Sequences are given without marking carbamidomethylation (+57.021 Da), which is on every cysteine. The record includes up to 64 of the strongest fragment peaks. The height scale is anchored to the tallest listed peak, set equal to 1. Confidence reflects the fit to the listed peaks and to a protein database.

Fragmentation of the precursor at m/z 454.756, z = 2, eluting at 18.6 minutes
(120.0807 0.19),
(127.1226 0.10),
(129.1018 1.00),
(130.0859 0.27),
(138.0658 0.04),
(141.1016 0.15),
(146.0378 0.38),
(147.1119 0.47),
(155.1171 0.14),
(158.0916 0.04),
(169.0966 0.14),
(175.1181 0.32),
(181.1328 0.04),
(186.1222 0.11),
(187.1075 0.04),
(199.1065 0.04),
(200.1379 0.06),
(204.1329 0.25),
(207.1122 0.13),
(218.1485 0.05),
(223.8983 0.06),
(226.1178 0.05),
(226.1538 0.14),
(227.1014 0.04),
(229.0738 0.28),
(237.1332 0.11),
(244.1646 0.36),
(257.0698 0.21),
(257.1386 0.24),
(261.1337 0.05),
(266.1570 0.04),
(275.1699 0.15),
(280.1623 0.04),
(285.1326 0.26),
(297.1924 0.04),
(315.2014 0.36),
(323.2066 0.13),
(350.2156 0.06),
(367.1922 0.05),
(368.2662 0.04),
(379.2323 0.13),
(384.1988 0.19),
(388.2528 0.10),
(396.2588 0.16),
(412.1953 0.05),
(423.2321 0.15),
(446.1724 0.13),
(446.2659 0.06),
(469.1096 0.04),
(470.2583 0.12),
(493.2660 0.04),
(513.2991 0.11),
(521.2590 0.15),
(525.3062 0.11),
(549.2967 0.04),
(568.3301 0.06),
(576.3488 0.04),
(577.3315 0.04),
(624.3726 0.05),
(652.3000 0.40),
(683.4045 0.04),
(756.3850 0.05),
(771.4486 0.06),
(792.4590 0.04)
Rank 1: HFVHLAGK, near certain
Modifications: none
Formula: C43H65N13O9
Theoretical neutral mass: 907.5028 Da
Intensity explained: 42%
Taxon: Mus musculus
Observed mass: 907.497 Da
Fragment annotation:
120.0807 → F immonium
129.1018 → y1-H2O
130.0859 → y1-NH3
147.1119 → y1
186.1222 → y2-H2O
187.1075 → y2-NH3
204.1329 → y2
257.1386 → a2
261.1337 → b4^2+
275.1699 → y3
285.1326 → b2
350.2156 → int(VHL)
384.1988 → b3
388.2528 → y4
493.2660 → a4
521.2590 → b4
525.3062 → y5
624.3726 → y6
771.4486 → y7

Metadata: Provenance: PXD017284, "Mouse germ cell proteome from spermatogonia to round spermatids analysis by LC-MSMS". The sample was sourced from Mus musculus. Sample details: material: male germ cells; fraction: fraction 5. Proteins were subjected to digestion with trypsin. Setup: Q Exactive HF, HCD.